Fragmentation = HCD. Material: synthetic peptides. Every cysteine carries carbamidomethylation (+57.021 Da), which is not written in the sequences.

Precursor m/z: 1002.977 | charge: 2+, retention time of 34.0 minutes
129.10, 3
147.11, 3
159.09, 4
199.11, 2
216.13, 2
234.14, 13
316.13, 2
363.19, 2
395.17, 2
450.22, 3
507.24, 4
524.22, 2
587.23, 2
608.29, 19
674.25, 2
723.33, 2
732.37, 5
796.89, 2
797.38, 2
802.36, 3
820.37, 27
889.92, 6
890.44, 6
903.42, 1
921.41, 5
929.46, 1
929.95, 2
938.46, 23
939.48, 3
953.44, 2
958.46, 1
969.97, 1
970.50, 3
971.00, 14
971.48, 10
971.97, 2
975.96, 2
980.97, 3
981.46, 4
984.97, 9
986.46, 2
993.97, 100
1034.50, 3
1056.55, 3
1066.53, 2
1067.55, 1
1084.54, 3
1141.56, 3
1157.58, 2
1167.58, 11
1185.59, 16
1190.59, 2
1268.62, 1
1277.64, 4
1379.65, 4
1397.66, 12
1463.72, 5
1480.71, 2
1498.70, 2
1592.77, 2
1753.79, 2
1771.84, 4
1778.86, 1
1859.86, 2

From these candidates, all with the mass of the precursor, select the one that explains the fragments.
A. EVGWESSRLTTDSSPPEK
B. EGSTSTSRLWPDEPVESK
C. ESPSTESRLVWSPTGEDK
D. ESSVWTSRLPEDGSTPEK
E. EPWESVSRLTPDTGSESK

Best fit: E
Matched b and y fragment ions: 2 for A, 5 for B, 2 for C, 2 for D and 23 for E.

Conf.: 99%
Peak identities:
- 147.11: y1
- 234.14: y2
- 363.19: y3
- 450.22: y4
- 507.24: y5
- 608.29: y6
- 820.37: y8
- 921.41: y9
- 1034.50: y10
- 1190.59: y11
- 1277.64: y12
- 1463.72: y14
- 732.37: y14++
- 1592.77: y15
- 796.89: y15++
- 1778.86: y16
- 889.92: y16++
- 938.46: y17++
- 1084.54: b9
- 1185.59: b10
- 1397.66: b12
- 1498.70: b13
- 1771.84: b16
- 129.10: y1-H2O
- 216.13: y2-H2O
- 802.36: y8-H2O
- 903.42: y9-H2O
- 929.46: y17-H2O++
- 929.95: y17-NH3++
- 395.17: b3-H2O
- 524.22: b4-H2O
- 953.44: b8-H2O
- 1066.53: b9-H2O
- 1167.58: b10-H2O
- 1379.65: b12-H2O
- 1480.71: b13-H2O
- 1753.79: b16-H2O
- 199.11: a2
- 1056.55: a9
- 993.97: prec-H2O++
- 316.13: internal WE
- 587.23: internal PDTGSE
- 159.09: imm W